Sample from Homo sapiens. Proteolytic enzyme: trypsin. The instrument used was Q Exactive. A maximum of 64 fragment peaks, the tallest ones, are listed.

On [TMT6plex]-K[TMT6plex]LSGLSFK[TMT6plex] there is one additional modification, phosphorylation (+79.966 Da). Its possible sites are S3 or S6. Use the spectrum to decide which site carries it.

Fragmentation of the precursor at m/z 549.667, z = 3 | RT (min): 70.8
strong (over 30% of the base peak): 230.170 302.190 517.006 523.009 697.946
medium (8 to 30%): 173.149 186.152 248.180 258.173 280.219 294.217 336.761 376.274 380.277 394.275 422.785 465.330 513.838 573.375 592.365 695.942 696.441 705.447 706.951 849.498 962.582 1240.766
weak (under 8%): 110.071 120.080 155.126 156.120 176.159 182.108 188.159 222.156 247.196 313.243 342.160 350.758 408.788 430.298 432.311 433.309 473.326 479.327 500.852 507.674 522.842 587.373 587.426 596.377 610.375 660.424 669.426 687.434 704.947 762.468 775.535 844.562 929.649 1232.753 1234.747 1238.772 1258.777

With the modification at S6, the peptide reads [TMT6plex]-K[TMT6plex]LSGLS[Phospho]FK[TMT6plex]. With the modification on S6 there is a fit to b3++ at 394.275, b4++ at 422.785 and b5++ at 479.327; with it on S3 there is not.

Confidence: very strong
Peaks accounted for:
ion	m/z
Imm-F	120.080
tag ion	230.170
b1++	294.217
b2++	350.758
y1	376.274
b3++	394.275
b4++	422.785
b5++	479.327
b6-H3PO4++	513.838
parent-H3PO4+++	517.006
b7-H3PO4++	587.373
b1	587.426
y3-H3PO4	592.365
y4-H3PO4	705.447
y5-H3PO4	762.468
b4	844.562
y6-H3PO4	849.498
y7-H3PO4	962.582